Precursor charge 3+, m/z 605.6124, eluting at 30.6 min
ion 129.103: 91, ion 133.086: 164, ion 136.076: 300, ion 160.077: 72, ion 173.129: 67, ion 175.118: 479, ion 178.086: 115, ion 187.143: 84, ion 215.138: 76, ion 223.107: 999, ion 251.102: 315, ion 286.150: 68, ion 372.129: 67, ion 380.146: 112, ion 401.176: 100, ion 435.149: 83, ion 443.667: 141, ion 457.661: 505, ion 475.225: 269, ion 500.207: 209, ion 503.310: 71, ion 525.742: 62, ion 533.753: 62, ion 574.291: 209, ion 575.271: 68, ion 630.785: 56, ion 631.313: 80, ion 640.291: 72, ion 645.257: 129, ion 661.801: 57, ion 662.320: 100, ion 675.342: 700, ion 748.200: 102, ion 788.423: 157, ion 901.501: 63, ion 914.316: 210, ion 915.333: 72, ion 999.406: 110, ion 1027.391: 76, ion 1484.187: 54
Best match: SYELPDGNIITVGNER with a calcium ion in place of two protons (+37.947 Da); the site is not settled, probability 90%
Precursor neutral mass: 1813.815 Da
Assignments: 136.08 imm(Y), 175.12 y(1), 187.14 int IT-CO, 215.14 int IT, 223.11 a(2), 251.10 b(2), 286.15 y(2)-H2O, 380.15 b(3), 401.18 y(3)-NH3, 475.23 y(4), 574.29 y(5), 661.80 y(12)^2, 675.34 y(6), 788.42 y(7), 901.50 y(8), 914.32 b(8), 999.41 a(9), 1027.39 b(9)

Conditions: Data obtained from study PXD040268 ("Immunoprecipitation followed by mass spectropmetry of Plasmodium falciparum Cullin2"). The sample was prepared from Plasmodium falciparum 3D7. Conditions of this sample: material: asexual blood-stage parasites (saponin-isolated); genotype: PfCullin-2-cDDHA knock-in (HA-tagged); treatment: bait PfCullin-2-HA; extract: anti-HA immunoprecipitate. Digestion enzyme: trypsin. The measurements used Q Exactive HF as the mass spectrometer and HCD for fragmentation.